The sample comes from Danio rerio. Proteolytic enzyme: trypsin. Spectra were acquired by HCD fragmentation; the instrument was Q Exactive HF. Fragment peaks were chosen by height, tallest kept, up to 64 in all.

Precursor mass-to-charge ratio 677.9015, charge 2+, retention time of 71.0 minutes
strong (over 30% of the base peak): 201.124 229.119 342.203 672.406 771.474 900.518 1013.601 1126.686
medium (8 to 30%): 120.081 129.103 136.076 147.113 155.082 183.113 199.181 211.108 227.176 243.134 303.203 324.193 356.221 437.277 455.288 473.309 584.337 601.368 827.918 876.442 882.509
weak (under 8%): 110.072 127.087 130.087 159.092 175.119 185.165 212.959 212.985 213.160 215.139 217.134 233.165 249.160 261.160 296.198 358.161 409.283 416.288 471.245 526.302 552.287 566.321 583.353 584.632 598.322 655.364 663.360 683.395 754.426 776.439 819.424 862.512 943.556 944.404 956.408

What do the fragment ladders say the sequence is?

For the precursor at m/z 677.9015 in charge state 2+, the neutral mass is 1353.788 Da.

With water plus a proton (19.018) as the starting point, the y ladder from the C-terminus reads:
y1 147.113: +128.095 = K
y ion 303.203: +156.090 = a gap that could be R, or G + V
y ion 416.288: +113.085 = L/I
y ion 473.309: +57.021 = G
y ion 601.368: +128.059 = Q
y ion 672.406: +71.038 = A
y ion 771.474: +99.068 = V
y ion 900.518: +129.044 = E
y ion 1013.601: +113.083 = L/I
y ion 1126.686: +113.085 = L/I
Going from the last y ion to the whole peptide (MH+): 228.11 = a gap that could be D + L/I, or E + V, or M + P

Stepping through the b ions from the N-terminus, beginning from a proton (1.007):
b2 229.119: +228.112 = a gap that could be D + L/I, or E + V, or M + P
b3 342.203: +113.084 = L/I
b4 455.288: +113.085 = L/I
b5 584.337: +129.049 = E
b6 683.395: +99.058 = V

Combined: [228.112 Da]LLEVAQGL[156.090 Da]K. These steps give only the mass of each gap. L = Leu or Ile.

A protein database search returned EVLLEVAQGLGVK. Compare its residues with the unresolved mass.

The gap of 228.112 is EV, calculated 228.111.
The gap of 156.090 is GV, calculated 156.090.
Calculated mass 1353.787 Da; observed 1353.788 Da.

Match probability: 99%
Peaks accounted for:
129.10 → y1-H2O
130.09 → y1-NH3
147.11 → y1
185.17 → int(VL-CO)
199.18 → int(LL-CO)
201.12 → a2
211.11 → b2-H2O
213.16 → int(VL)
215.14 → int(LE-CO)
227.18 → int(LL)
229.12 → b2
243.13 → int(LE)
303.20 → y3
324.19 → b3-H2O
342.20 → b3
356.22 → int(LLE)
416.29 → y4
437.28 → b4-H2O
455.29 → b4
473.31 → y5
566.32 → b5-H2O
584.34 → b5
601.37 → y6
672.41 → y7
683.40 → b6
771.47 → y8
900.52 → y9
1013.60 → y10
1126.69 → y11